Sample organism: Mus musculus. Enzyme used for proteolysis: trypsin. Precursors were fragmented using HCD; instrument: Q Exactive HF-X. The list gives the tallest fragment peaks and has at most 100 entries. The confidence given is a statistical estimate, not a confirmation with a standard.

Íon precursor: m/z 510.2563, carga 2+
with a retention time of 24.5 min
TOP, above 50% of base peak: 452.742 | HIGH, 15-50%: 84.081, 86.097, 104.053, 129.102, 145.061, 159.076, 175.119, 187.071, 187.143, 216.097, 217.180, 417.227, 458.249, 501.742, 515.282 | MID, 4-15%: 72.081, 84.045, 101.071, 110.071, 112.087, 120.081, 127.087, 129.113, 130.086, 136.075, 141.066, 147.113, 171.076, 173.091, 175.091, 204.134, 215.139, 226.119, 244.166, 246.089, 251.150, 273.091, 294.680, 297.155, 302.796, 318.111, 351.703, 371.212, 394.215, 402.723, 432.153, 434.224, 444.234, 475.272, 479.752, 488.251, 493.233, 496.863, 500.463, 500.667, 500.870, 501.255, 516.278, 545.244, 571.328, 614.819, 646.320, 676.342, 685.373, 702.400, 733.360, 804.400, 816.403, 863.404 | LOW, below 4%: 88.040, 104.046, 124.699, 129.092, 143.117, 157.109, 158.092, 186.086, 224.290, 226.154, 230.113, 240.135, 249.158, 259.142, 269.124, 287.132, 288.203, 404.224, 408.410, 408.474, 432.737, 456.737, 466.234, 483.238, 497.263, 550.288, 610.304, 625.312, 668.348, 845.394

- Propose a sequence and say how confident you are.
  DAMNLSGRR
Probability correct: 99%

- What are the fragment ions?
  {"y1": 175.119, "y4": 475.272, "y5²⁺": 294.680, "y6": 702.400, "y6²⁺": 351.703, "y7²⁺": 417.227, "y8²⁺": 452.742, "b2": 187.071, "b3": 318.111, "b4": 432.153, "b5": 545.244, "b8": 845.394, "y1-H2O": 157.109, "y1-NH3": 158.092, "y3-NH3": 371.212, "y4-NH3": 458.249, "y5-NH3": 571.328, "y6-NH3": 685.373, "y7-NH3": 816.403, "y8-NH3²⁺": 444.234, "a1": 88.040, "a2": 159.076, "precursor-H2O²⁺": 501.255, "precursor-NH3²⁺": 501.742, "int(SG)": 145.061, "int(MN)": 246.089, "immonium L/I": 86.097, "immonium M": 104.053, "immonium R-NH3": 112.087, "immonium R": 129.113}

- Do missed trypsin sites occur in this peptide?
  Yes; the enzyme missed 1, after R8.